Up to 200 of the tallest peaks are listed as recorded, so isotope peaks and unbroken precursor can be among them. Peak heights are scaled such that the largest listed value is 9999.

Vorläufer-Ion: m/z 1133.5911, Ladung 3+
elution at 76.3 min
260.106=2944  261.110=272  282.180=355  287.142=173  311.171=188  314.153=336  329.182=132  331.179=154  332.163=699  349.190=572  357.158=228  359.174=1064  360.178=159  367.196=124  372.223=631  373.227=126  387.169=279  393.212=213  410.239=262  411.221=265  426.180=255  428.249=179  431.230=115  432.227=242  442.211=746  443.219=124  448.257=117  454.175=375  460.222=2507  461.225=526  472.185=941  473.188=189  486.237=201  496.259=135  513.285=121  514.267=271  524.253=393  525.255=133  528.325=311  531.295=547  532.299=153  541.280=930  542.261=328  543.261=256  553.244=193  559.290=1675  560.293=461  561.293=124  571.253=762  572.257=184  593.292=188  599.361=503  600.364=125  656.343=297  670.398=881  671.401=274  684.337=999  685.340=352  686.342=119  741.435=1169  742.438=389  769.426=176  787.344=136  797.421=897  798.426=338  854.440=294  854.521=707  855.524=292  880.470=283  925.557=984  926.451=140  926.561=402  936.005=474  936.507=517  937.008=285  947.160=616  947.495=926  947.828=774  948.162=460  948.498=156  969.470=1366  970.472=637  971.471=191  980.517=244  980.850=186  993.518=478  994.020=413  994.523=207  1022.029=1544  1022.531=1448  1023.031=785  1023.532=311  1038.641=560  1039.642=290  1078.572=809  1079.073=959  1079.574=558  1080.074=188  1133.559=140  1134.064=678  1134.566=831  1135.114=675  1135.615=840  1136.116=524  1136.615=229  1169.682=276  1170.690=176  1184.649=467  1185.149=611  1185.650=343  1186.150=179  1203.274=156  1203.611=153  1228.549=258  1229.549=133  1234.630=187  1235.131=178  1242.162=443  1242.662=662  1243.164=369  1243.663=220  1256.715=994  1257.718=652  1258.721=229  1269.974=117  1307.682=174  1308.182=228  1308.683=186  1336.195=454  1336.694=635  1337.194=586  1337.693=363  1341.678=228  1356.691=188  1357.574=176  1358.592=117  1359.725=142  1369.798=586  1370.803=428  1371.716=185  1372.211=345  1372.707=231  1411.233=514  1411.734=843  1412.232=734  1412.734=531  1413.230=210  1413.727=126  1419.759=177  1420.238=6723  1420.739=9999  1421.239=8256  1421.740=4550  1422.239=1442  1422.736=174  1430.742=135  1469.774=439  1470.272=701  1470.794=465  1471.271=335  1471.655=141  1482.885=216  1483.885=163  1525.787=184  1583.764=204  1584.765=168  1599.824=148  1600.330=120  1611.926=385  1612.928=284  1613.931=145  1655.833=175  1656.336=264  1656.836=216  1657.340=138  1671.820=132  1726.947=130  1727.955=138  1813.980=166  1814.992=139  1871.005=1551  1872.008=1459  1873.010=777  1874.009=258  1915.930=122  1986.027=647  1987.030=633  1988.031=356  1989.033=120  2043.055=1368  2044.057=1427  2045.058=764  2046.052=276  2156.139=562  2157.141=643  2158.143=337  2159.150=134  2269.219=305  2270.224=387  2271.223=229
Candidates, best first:
1. SVM[+15.9949]QVPAGMDVLLGNGSDEIISMLALAAARPGAK (65%)
2. SVMQVPAGM[+15.9949]DVLLGNGSDEIISMLALAAARPGAK (30%)
Source protein: Histidinol-phosphate aminotransferase (hisC, A0A1U9UT37); Protein's organism: Cupriavidus necator; Precursor neutral mass: 3397.751 Da
Ions assigned (top candidate): y4 = 372.22, y5 +R = 528.33, y6 +A = 599.36, y7 +A = 670.40, y8 +A = 741.44, y9 +L = 854.52, y10 +A = 925.56, y11 +L = 1038.64, y12 +M = 1169.68, y13 +S = 1256.72, y14 +I = 1369.80, y15 +I = 1482.89, y16 +E = 1611.93, y17 +D = 1726.95, y18 +S = 1813.98, y19 +G = 1871.01, y19 2+ = 936.01, y29-NH3 2+ = 1411.23, int(AGM) = 260.11, int(ISM-H2O) = 314.15, int(ISM) = 332.16, int(PAGM) = 357.16, int(PAGMD) = 472.19, int(PAGMDV) = 571.25, int(AGM) isotope = 261.11, y4 isotope = 373.23, int(PAGMD) isotope = 473.19, int(PAGMDV) isotope = 572.26, y6 isotope = 600.36, y7 isotope = 671.40, y8 isotope = 742.44, y9 isotope = 855.52, y10 isotope = 926.56, y19 2+ isotope = 936.51, y19 2+ 2nd isotope = 937.01, y11 isotope = 1039.64, y12 isotope = 1170.69, y13 isotope = 1257.72, y13 2nd isotope = 1258.72, y14 isotope = 1370.80, y29-NH3 2+ isotope = 1411.73, y29-NH3 2+ 2nd isotope = 1412.23, y29-NH3 2+ 3rd isotope = 1412.73, y15 isotope = 1483.89, y16 isotope = 1612.93, y16 2nd isotope = 1613.93, y17 isotope = 1727.96, y18 isotope = 1814.99, y19 isotope = 1872.01, y19 2nd isotope = 1873.01, y19 3rd isotope = 1874.01

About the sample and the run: Sample from Cupriavidus necator H16. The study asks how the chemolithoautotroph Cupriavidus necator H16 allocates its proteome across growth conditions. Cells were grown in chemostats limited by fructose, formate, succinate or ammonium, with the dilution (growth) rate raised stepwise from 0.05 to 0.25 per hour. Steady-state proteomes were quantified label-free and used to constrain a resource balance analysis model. Sample details: strain: H16 (DSM 428); genome: GCA_000009285.2; material: whole cells; setting: chemostat steady state; medium: minimal medium, ammonium limitation (fructose carbon source); dilution rate: 0.20 per hour. For digestion, trypsin was used. For these measurements the instrument was Q Exactive HF and fragmentation was done by HCD.